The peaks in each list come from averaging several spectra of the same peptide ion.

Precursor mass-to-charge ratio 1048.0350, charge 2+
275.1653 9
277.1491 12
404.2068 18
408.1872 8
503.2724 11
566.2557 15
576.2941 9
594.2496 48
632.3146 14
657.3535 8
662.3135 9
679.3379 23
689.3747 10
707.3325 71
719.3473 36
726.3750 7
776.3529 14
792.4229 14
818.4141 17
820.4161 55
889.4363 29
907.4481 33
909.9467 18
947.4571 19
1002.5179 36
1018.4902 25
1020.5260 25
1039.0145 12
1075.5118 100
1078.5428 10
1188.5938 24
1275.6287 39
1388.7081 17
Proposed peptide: YLMGEILSIGAEVSEVEAGK 0.99
Formula: C92H151N21O32S | Calculated monoisotopic mass: 2094.0555 Da | Order taken from the database: Y1-L2, G4-E5, A18-K20
Interpreted peaks:
* 275.1653 = y3
* 277.1491 = b2
* 404.2068 = y4
* 408.1872 = b3
* 503.2724 = y5
* 566.2557 = a5
* 594.2496 = b5
* 632.3146 = y6
* 679.3379 = a6
* 707.3325 = b6
* 719.3473 = y7
* 792.4229 = a7
* 818.4141 = y8
* 820.4161 = b7
* 889.4363 = b8-H2O
* 907.4481 = b8
* 909.9467 = y18++
* 947.4571 = y9
* 1002.5179 = b9-H2O
* 1018.4902 = y10
* 1020.5260 = b9
* 1039.0145 = p-H2O++
* 1075.5118 = y11
* 1188.5938 = y12
* 1275.6287 = y13
* 1388.7081 = y14

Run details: Source organism: Zea mays. Peptides were fragmented with CID.